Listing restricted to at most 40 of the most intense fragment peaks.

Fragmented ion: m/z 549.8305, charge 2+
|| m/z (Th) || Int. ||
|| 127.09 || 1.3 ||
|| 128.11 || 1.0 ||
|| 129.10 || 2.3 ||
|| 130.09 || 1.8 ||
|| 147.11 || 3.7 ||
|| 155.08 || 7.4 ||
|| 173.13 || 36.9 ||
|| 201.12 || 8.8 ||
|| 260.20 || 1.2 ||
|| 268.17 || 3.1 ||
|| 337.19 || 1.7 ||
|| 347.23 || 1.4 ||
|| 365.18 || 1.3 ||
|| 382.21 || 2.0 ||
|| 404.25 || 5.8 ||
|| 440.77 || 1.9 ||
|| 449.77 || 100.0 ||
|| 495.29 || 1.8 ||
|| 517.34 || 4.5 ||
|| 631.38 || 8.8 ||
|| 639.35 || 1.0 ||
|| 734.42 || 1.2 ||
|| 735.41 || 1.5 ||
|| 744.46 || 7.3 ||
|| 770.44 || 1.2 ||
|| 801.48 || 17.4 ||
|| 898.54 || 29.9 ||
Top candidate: SLPGLNLGSLK
Estimated probability: 99%
Formula: C49H87N13O15
Bonds covered: 9 of 10
Source protein: Complexin-3 (CPLX3, Q8WVH0)
Position in protein: 128-138
Species: Homo sapiens
Peak assignments: 147.11 -> y1, 260.20 -> y2, 347.23 -> y3, 404.25 -> y4, 517.34 -> y5, 631.38 -> y6, 744.46 -> y7, 801.48 -> y8, 898.54 -> y9, 449.77 -> y9^2, 201.12 -> b2, 129.10 -> y1-H2O, 130.09 -> y1-NH3, 440.77 -> y9-H2O^2, 337.19 -> b4-H2O, 734.42 -> b8-H2O, 735.41 -> b8-NH3, 173.13 -> a2, 127.09 -> internal PG-CO, 155.08 -> internal PG, 268.17 -> internal LPG, 382.21 -> internal PGLN, 495.29 -> internal PGLNL

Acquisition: The sample derives from Homo sapiens. Fragmentation technique: HCD.